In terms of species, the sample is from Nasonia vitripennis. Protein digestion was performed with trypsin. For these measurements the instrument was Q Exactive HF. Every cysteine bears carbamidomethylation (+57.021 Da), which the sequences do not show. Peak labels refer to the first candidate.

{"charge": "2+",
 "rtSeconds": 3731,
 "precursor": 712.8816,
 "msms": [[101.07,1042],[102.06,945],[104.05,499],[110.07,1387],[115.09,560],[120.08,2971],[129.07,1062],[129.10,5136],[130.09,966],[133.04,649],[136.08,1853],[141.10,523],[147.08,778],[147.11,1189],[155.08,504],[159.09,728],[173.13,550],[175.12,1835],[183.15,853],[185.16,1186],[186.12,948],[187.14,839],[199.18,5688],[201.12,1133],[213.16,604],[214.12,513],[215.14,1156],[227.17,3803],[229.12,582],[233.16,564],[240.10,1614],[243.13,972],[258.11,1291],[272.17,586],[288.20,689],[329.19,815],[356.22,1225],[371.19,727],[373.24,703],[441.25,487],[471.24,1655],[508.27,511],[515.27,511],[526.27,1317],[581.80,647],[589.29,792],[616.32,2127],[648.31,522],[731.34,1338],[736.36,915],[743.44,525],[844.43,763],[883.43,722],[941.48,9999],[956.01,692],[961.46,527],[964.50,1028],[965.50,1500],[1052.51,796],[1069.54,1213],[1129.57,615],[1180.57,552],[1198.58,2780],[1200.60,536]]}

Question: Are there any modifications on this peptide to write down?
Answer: No, there is none to report.

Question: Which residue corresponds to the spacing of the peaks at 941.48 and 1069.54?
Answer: Observed difference: 128.06. Matching residue: glutamine (Q). Residue mass: 128.06.

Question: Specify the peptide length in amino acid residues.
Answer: Its length is 12 residues.

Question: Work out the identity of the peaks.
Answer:
ion	m/z
y1 +R	175.12
y2 +P	272.17
y3 +G	329.19
y4 +W	515.27
y5 +T	616.32
y6 +D	731.34
y7 +I	844.43
y8 +P	941.48
y8^2	471.24
y9 +Q	1069.54
y10 +E	1198.58
b2 +II	227.17
b3 +E	356.22
y9-NH3	1052.51
y9-H2O^2	526.27
y10-H2O	1180.57
a2	199.18
int(GP)	155.08
int(ID-CO)	201.12
int(IE-CO)	215.14
int(ID)	229.12
int(EQ-H2O)	240.10
int(IE)	243.13
int(EQ)	258.11
int(IEQ)	371.19
immonium Q	101.07
immonium E	102.06
immonium W	159.09

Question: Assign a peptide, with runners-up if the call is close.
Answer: IIEQPIDTWGPR, probability 0.99